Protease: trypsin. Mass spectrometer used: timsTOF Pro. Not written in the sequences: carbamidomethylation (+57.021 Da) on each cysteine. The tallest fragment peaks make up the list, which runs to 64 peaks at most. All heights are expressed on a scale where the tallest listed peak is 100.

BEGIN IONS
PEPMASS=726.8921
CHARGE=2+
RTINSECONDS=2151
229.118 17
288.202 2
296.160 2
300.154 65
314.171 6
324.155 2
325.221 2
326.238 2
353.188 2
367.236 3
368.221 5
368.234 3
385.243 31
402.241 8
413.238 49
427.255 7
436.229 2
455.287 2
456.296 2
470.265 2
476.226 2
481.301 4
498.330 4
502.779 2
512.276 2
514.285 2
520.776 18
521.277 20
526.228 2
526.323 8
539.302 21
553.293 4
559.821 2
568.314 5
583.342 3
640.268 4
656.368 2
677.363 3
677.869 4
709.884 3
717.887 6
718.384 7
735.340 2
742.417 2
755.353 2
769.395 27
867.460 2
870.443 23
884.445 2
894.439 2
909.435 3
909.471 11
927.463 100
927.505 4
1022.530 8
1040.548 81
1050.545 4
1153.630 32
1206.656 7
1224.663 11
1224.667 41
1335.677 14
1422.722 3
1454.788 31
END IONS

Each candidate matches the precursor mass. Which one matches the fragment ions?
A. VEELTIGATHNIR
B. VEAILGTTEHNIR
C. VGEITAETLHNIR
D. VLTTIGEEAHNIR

Candidate B: VEAILGTTEHNIR. Per candidate, the matched b and y ions number 6 for A, 16 for B, 4 for C and 4 for D.

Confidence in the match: secure, 99%
Matched peaks: y2 = 288.202, y3 = 402.241, y4 = 539.302, y6 = 769.395, y7 = 870.443, y8 = 927.463, y9 = 1040.548, y9++ = 520.776, y10 = 1153.630, y11 = 1224.667, y12++ = 677.363, b2 = 229.118, b3 = 300.154, b4 = 413.238, b5 = 526.323, b6 = 583.342, y9-H2O = 1022.530, y10-H2O++ = 568.314, y11-H2O = 1206.656, a4 = 385.243, a5 = 498.330, parent-H2O++ = 717.887, parent-NH3++ = 718.384, int. EAI-H2O = 296.160, int. EAI = 314.171, int. EAIL = 427.255, y9++ 13C = 521.277, y12++ 13C = 677.869